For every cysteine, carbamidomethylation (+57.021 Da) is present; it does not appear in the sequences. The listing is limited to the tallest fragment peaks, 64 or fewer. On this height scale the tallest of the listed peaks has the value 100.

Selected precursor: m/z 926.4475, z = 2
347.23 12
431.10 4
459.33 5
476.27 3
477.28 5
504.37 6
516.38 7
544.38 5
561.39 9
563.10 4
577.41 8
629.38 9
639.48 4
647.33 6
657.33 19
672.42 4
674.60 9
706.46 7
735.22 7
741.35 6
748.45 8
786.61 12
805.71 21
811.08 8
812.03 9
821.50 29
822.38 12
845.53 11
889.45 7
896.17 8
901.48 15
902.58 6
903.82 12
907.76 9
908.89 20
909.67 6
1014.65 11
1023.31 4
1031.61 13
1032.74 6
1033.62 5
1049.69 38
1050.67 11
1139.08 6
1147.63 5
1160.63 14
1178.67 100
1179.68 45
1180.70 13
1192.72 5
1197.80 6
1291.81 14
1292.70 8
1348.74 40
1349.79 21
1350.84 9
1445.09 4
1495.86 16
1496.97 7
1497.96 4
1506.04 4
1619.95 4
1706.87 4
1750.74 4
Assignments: 347.23 is y3 | 577.41 is y5 | 706.46 is y6 | 821.50 is y7 | 1049.69 is y9 | 1178.67 is y10 | 1291.81 is y11 | 1348.74 is y12 | 1495.86 is y13 | 748.45 is y13^2 | 805.71 is y14^2 | 504.37 is b4 | 561.39 is b5 | 674.60 is b6 | 1031.61 is b9 | 459.33 is y4-17 | 1160.63 is y10-18 | 544.38 is b5-17 | 657.33 is b6-17 | 786.61 is b7-17 | 1014.65 is b9-17 | 822.38 is y7 M+1 | 1032.74 is b9 M+1 | 1050.67 is y9 M+1 | 1179.68 is y10 M+1 | 1292.70 is y11 M+1 | 1349.79 is y12 M+1 | 1496.97 is y13 M+1
Candidate: LENFGIEEVDETELSK (confident, 99%)
Modified residues: none | Molecular formula: C80H126N18O32 | Bond coverage: 10 of 15 | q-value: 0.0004 | Measured neutral mass: 1850.880 Da | Order not fixed by the main ion series: L1-E2, E8-V9, T12-E13, L14-K16

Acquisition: The sample was obtained from Populus tremula x Populus alba. The sample: strain: INRA 717-1B4; material: leaf; extract: chitin bead affinity pull-down, SDS-PAGE gel slice in-gel tryptic digest. Digestion of the proteins employed trypsin. Instrument | LTQ Orbitrap Velos. Fragment masses are of low resolution, good to about 0.5 m/z.